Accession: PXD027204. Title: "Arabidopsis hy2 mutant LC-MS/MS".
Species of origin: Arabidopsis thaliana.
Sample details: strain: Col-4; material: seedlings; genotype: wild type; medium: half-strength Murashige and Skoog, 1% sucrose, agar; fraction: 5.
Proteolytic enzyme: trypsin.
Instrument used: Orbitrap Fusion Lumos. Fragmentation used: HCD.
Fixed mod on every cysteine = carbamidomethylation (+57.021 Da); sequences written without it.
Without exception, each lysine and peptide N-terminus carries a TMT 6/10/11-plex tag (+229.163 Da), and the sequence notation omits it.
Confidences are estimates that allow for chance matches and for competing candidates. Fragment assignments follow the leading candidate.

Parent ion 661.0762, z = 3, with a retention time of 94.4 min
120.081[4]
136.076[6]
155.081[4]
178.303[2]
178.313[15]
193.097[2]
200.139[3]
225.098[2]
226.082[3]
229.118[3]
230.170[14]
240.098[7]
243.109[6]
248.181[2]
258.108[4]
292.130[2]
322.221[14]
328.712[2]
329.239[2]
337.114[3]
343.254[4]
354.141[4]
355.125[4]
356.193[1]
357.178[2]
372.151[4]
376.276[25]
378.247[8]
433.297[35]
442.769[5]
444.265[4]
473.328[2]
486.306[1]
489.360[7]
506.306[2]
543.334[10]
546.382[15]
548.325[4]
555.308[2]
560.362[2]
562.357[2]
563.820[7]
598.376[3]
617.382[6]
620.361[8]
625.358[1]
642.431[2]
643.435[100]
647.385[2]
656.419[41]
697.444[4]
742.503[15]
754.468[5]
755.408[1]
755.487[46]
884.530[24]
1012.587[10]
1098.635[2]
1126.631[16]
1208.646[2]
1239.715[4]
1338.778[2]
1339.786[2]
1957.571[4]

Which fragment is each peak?
- 376.276: y1 +K
- 489.360: y2 +I
- 546.382: y3 +G
- 643.435: y4 +P
- 322.221: y4++
- 742.503: y5 +V
- 329.239: b1 +V
- 444.265: b2 +D
- 543.334: b3 +V
- 656.419: b4 +L
- 755.487: b5 +V
- 884.530: b6 +E
- 1012.587: b7 +Q
- 1126.631: b8 +N
- 1239.715: b9 +I
- 1338.778: b10 +V
- 1098.635: a8
- 155.081: internal PG
- 229.118: internal VE
- 240.098: internal EQ-H2O
- 243.109: internal QN
- 258.108: internal EQ
- 354.141: internal EQN-H2O
- 356.193: internal QNI
- 357.178: internal VEQ
- 372.151: internal EQN
- 230.170: intact tag
- 1339.786: b10 isotope

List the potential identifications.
{"VDVLVEQNIVPGIK": "99%"}